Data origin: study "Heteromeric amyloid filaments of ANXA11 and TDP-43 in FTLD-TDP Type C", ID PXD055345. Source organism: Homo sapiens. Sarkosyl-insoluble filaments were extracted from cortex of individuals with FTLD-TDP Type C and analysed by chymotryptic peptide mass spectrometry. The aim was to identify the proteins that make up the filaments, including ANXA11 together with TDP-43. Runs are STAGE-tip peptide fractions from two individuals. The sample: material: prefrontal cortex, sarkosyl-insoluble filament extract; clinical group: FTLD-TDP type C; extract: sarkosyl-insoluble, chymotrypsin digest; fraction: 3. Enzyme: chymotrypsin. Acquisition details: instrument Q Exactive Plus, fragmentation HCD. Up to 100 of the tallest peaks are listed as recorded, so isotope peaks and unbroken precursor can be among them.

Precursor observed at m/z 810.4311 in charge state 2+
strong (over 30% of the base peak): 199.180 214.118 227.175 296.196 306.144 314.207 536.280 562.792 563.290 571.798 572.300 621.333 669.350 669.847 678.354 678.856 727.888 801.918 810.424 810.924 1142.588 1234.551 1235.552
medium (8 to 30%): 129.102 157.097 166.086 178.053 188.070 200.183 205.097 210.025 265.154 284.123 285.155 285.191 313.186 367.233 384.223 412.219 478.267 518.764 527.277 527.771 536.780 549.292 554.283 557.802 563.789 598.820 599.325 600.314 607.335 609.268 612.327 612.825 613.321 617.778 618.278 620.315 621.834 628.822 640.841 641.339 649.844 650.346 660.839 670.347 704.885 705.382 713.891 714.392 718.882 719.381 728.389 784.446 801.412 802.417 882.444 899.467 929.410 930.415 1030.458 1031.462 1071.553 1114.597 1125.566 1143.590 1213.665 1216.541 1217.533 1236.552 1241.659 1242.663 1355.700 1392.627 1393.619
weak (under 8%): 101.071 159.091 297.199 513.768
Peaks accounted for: 101.071 -> a1; 129.102 -> internal GV-CO; 157.097 -> internal GV; 166.086 -> y1; 214.118 -> internal GGV; 265.154 -> y2; 285.155 -> internal AVGG; 313.186 -> internal VGGV; 478.267 -> y5; 527.277 -> b11-H2O^2+; 527.771 -> b11-NH3^2+; 536.280 -> b11^2+; 536.780 -> b11^2+ iso1; 562.792 -> b12-H2O^2+; 563.290 -> b12-H2O^2+ iso1; 563.789 -> b12-H2O^2+ iso2; 571.798 -> b12^2+; 572.300 -> b12^2+ iso1; 612.327 -> b13-H2O^2+; 612.825 -> b13-H2O^2+ iso1; 613.321 -> b13-H2O^2+ iso2; 621.333 -> b13^2+; 621.834 -> b13^2+ iso1; 640.841 -> b14-H2O^2+; 641.339 -> b14-H2O^2+ iso1; 649.844 -> b14^2+; 650.346 -> b14^2+ iso1; 669.350 -> b15-H2O^2+; 669.847 -> b15-H2O^2+ iso1; 670.347 -> b15-H2O^2+ iso2; 678.354 -> b15^2+; 678.856 -> b15^2+ iso1; 718.882 -> b16-H2O^2+; 719.381 -> b16-H2O^2+ iso1; 727.888 -> b16^2+; 728.389 -> b16^2+ iso1; 784.446 -> b8; 801.918 -> prec-NH3^2+; 802.417 -> prec-NH3^2+ iso1; 810.424 -> prec^2+; 810.924 -> prec^2+ iso1; 882.444 -> b9-NH3; 899.467 -> b9; 1071.553 -> b11; 1114.597 -> a12; 1125.566 -> b12-NH3; 1142.588 -> b12; 1143.590 -> b12 iso1; 1213.665 -> a13; 1241.659 -> b13; 1242.663 -> b13 iso1; 1355.700 -> b15
Interpretation: QKRGTGGVDTAAVGGVF (prob. 99%)
Calculated mass: 1618.8427 Da
Error: +3.0 ppm
Share of listed intensity explained: 57%
Protein match: Creatine kinase B-type (CKB, P12277)
Neutral mass: 1618.848 Da
Order not shown by the fragments: Q1-V8, T10-A11